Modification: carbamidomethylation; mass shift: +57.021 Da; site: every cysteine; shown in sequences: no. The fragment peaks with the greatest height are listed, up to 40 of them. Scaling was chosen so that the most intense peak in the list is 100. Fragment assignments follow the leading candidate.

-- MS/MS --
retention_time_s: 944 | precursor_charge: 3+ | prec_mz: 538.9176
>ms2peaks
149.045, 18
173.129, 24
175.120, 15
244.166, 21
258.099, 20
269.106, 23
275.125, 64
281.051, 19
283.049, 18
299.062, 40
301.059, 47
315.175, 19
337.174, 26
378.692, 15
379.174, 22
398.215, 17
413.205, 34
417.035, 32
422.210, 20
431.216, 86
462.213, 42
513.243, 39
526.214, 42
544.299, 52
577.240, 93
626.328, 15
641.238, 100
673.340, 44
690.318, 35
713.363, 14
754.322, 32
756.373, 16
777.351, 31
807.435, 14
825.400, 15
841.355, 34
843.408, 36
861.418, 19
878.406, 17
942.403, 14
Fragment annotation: 175.120 [y1] | 379.174 [y3] | 526.214 [y4] | 641.238 [y5] | 754.322 [y6] | 841.355 [y7] | 942.403 [y8] | 275.125 [b2] | 431.216 [b4] | 544.299 [b5] | 673.340 [b6] | 337.174 [b6++] | 861.418 [b8] | 315.175 [y3-CH4SO] | 462.213 [y4-CH4SO] | 577.240 [y5-CH4SO] | 690.318 [y6-CH4SO] | 777.351 [y7-CH4SO] | 878.406 [y8-CH4SO] | 413.205 [b4-H2O] | 756.373 [b7-H2O] | 378.692 [b7-H2O++] | 843.408 [b8-H2O] | 422.210 [b8-H2O++]
Top candidate: HHGVIETSLDM[+15.9949]GM[+15.9949]R
Confidence: secure
PTMs: oxidation on M11 and oxidation on M13
Elemental formula: C65H107N21O23S2
Explained intensity: 71%
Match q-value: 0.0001
Organism: Helicobacter pylori
Neutral mass: 1613.731 Da

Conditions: Sample conditions: organism: Helicobacter pylori. Proteins were digested with trypsin.